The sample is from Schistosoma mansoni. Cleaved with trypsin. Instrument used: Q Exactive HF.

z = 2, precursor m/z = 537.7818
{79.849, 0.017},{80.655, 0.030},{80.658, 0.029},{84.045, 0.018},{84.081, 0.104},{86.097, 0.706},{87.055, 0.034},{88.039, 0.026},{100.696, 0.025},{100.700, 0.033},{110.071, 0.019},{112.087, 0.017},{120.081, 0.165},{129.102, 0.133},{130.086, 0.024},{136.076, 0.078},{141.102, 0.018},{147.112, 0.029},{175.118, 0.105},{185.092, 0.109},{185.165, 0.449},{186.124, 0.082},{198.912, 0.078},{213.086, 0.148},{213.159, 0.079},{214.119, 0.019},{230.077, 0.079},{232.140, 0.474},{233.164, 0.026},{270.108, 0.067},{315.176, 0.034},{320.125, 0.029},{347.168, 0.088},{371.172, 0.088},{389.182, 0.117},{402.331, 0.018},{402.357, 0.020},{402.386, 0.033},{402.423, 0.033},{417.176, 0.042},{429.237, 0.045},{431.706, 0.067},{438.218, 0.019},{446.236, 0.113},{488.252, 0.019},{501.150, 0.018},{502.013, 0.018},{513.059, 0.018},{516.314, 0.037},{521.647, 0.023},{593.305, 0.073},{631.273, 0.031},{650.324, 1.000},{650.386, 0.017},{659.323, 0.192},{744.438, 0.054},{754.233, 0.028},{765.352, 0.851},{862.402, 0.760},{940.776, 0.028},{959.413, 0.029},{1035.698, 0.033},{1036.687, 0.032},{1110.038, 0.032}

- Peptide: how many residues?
  A total of 10 residues.

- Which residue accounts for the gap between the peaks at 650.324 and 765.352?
  gap=115.028; residue=aspartate (D); residue mass=115.027

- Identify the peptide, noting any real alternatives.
  - VIPDGFVDGR (99%)

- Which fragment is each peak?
  immonium L/I = 86.097, immonium D = 88.039, immonium R-17 = 112.087, immonium F = 120.081, y1 = 175.118, PD-28 internal = 185.092, a2 = 185.165, PD internal = 213.086, b2 = 213.159, y2 = 232.140, PDG internal = 270.108, DGF internal = 320.125, y3 = 347.168, PDGF internal = 417.176, y8^2 = 431.706, y4 = 446.236, y9^2 = 488.252, y5 = 593.305, PDGFVD internal = 631.273, y6 = 650.324, y7 = 765.352, y8 = 862.402